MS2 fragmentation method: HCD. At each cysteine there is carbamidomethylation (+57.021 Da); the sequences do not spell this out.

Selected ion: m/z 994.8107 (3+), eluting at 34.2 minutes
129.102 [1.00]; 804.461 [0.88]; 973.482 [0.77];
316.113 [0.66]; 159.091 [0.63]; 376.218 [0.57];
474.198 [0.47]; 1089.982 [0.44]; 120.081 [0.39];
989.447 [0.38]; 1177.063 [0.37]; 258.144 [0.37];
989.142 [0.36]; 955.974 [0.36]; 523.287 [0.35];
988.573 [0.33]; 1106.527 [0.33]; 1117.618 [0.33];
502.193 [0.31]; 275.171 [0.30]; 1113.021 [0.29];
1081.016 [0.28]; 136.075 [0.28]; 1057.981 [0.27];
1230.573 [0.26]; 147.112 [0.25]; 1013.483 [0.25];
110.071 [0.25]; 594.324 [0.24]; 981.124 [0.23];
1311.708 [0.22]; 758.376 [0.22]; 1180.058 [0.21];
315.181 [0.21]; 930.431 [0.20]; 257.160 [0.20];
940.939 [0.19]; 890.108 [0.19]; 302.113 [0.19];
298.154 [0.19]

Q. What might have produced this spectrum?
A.
- AEDWKKGDTFSCM[+15.9949]VGHEALPLAFTQK - confident, 99%

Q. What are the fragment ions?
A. immonium H at 110.071, immonium F at 120.081, y1-H2O+ at 129.102, y1+ at 147.112, immonium W at 159.091, y2-H2O+ at 257.160, y2-NH3+ at 258.144, y2+ at 275.171, DW internal at 302.113, WK internal at 315.181, b3+ at 316.113, y3+ at 376.218, a4+ at 474.198, b4+ at 502.193, y4+ at 523.287, y5+ at 594.324, b6+ at 758.376, y7+ at 804.461, b8+ at 930.431, y9+ at 988.573, p-NH3+++ at 989.142, y20-CH4SO++ at 1081.016, b19++ at 1089.982, y20++ at 1113.021, y10+ at 1117.618, y21++ at 1177.063, b22++ at 1230.573, y12+ at 1311.708

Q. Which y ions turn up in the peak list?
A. y1, y2, y3, y4, y5, y7, y9, y10, y12, y20 and y21.

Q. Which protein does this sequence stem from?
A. Immunoglobulin heavy constant alpha 1 (IGHA1, P01876), residues 302 to 327.

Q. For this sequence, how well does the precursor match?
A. Calculated m/z 994.8090 implies an error of +1.7 ppm.